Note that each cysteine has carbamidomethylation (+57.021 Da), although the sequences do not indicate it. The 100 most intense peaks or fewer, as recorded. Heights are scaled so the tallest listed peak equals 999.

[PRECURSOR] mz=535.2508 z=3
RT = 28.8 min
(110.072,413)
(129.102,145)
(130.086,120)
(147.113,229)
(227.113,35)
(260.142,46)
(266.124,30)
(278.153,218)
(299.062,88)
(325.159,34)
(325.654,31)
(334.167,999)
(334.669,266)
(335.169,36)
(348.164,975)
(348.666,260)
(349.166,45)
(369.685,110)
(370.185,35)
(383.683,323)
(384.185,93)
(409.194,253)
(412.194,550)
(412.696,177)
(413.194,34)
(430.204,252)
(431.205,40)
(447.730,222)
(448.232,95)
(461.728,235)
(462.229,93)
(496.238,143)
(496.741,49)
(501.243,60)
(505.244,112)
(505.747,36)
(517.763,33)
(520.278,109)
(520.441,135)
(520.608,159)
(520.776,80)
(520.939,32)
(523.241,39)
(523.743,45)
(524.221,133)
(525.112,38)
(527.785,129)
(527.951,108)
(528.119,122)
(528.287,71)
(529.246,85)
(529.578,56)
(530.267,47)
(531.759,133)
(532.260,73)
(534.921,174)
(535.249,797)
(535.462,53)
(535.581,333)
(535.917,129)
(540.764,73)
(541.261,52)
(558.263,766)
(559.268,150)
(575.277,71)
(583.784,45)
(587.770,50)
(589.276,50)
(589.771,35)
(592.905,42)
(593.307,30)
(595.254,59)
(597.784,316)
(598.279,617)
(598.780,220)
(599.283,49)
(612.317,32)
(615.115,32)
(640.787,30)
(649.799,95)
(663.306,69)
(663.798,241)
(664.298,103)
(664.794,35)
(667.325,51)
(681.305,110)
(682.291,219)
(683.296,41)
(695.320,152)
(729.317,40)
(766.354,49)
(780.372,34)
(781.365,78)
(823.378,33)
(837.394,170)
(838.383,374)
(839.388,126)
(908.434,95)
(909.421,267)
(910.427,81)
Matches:
#1 SRADAGHAGVSAN[Deamidated]MMK (high, 99%)
Calculated mass: 1602.7243 Da; Matched intensity: 71%; Bond coverage: 12 of 15; Source protein: Spindlin-1 (SPIN1, Q9Y657)
Annotated peaks: 110.072 is immonium H; 129.102 is y1-H2O; 130.086 is y1-NH3; 147.113 is y1; 227.113 is b2-NH3; 260.142 is y2-H2O; 266.124 is int. AGH; 278.153 is y2; 348.164 is b7 2+; 348.666 is b7 2+ 13C; 349.166 is b7 2+ 13C2; 383.683 is b8 2+; 384.185 is b8 2+ 13C; 409.194 is y3; 412.194 is b9 2+; 412.696 is b9 2+ 13C; 413.194 is b9 2+ 13C2; 430.204 is b4; 431.205 is b4 13C; 461.728 is b10 2+; 462.229 is b10 2+ 13C; 496.238 is b11-H2O 2+; 496.741 is b11-H2O 2+ 13C; 501.243 is b5; 505.244 is b11 2+; 505.747 is b11 2+ 13C; 523.743 is y10 2+; 524.221 is y4; 529.246 is prec-H2O 3+; 529.578 is prec-H2O 3+ 13C; 530.267 is a6; 531.759 is b12-H2O 2+; 532.260 is b12-H2O 2+ 13C; 535.249 is prec 3+; 535.581 is prec 3+ 13C; 535.917 is prec 3+ 13C2; 540.764 is b12 2+; 541.261 is b12 2+ 13C; 558.263 is b6; 559.268 is b6 13C; 587.770 is y12 2+; 589.276 is b13-H2O 2+; 595.254 is y5; 598.279 is b13 2+; 598.780 is b13 2+ 13C; 599.283 is b13 2+ 13C2; 663.798 is b14 2+; 664.298 is b14 2+ 13C; 664.794 is b14 2+ 13C2; 667.325 is a7; 682.291 is y6; 683.296 is y6 13C; 695.320 is b7; 729.317 is b15 2+; 766.354 is b8; 781.365 is y7; 823.378 is b9; 838.383 is y8; 839.388 is y8 13C; 909.421 is y9; 910.427 is y9 13C

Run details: The sample originates from Homo sapiens. Digestion: trypsin. Precursor fragmentation: HCD.